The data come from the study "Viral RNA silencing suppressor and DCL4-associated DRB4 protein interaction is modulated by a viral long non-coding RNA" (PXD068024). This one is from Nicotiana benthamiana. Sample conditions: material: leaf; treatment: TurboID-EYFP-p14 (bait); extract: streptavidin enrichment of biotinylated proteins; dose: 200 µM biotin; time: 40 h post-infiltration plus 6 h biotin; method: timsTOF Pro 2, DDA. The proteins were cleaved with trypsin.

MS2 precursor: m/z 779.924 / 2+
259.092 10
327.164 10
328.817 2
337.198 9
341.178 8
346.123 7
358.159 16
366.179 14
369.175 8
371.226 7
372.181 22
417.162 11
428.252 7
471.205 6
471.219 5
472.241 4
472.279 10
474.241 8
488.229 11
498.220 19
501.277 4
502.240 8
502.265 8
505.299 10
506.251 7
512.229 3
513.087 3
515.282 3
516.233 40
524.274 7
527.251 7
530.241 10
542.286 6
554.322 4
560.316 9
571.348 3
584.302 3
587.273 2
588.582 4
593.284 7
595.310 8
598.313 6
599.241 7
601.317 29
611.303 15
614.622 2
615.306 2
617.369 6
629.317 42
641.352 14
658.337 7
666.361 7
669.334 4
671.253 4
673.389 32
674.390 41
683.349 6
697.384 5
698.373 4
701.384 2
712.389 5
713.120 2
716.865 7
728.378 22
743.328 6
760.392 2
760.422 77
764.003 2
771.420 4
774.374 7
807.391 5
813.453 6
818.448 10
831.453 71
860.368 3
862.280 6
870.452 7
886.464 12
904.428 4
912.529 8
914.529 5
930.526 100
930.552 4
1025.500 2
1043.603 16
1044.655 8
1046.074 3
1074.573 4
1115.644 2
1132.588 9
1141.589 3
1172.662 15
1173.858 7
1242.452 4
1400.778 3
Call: SAVEEIVASPASAISK (prob. 0.99)
Modified residues: none | Observed mass: 1557.833 Da
Marked peaks:
m/z 930.526: y10
m/z 760.422: y8
m/z 831.453: y9
m/z 629.317: b6
m/z 516.233: b5
m/z 673.389: y7
m/z 601.317: a6
m/z 728.378: b7
m/z 498.220: b5-18
m/z 1043.603: y11
m/z 358.159: internal VEE
m/z 611.303: b6-18
m/z 1172.662: y12
m/z 886.464: b9
m/z 259.092: internal EE
m/z 505.299: y5
m/z 912.529: y10-18
m/z 369.175: b4-18
m/z 813.453: y9-18
m/z 771.420: precursor-17(2+)
m/z 1141.589: b12
m/z 1400.778: y14